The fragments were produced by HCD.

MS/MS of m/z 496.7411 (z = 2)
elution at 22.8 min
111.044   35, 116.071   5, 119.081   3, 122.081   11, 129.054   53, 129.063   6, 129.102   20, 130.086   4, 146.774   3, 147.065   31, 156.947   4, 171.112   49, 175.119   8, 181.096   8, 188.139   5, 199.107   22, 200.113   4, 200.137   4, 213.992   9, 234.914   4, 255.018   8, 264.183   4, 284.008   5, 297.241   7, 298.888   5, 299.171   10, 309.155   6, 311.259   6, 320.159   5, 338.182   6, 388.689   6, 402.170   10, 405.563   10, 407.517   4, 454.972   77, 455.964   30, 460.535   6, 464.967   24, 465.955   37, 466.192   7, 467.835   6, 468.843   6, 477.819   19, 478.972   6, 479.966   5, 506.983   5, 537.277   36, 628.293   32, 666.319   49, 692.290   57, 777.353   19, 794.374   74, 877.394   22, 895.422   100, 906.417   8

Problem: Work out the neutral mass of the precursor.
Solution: The value is 991.468 Da, the product of (m/z − 1.00728) and 2.

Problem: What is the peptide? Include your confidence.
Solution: PTQEAQYR
How sure: 0.99
Other possibilities: -

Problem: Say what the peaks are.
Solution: y1 (175.12); y2 (338.18); y4 (537.28); y5 (666.32); y6 (794.37); y7 (895.42); b2 (199.11); y6-NH3 (777.35); y6-H2O++ (388.69); b2-H2O (181.10); b3-H2O (309.16); a2 (171.11); a3 (299.17)

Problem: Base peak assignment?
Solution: The peak at m/z 895.422 is assigned to y7, which represents the last 7 residues (TQEAQYR), charge 1+.

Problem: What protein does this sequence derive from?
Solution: Mediator of RNA polymerase II transcription subunit 13 (MED13, Q9UHV7), residues 1114 to 1121.

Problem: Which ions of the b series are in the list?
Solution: b2.

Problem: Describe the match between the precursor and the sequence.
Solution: The error is -4.7 ppm relative to the theoretical m/z of 496.7434.